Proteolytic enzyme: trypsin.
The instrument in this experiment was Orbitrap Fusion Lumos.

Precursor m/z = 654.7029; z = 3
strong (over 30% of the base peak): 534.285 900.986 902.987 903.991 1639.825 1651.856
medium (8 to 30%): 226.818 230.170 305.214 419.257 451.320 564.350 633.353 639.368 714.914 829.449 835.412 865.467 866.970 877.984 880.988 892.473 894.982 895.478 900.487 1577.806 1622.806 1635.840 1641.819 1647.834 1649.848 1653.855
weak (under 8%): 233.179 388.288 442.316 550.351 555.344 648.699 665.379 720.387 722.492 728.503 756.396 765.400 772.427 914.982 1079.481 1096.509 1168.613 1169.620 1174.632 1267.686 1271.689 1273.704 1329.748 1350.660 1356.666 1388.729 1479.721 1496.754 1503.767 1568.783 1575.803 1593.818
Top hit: [TMTpro]-NDVSDS[Formyl]EK[TMTpro]K[TMTpro] (90%)
Modifications: a TMTpro tag on the N-terminus, formylation on S6, a TMTpro tag on K8 and a TMTpro tag on K9
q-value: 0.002
Stretches of unproven order: S6-E7
Annotation:
451.320,y1
442.316,y2²⁺
564.350,y4²⁺
1329.748,y6
665.379,y6²⁺
714.914,y7²⁺
772.427,y8²⁺
419.257,b1
534.285,b2
633.353,b3
720.387,b4
835.412,b5
1079.481,b7
756.396,b8²⁺
555.344,y4-H2O²⁺
648.699,precursor-H2O³⁺
305.214,cleaved tag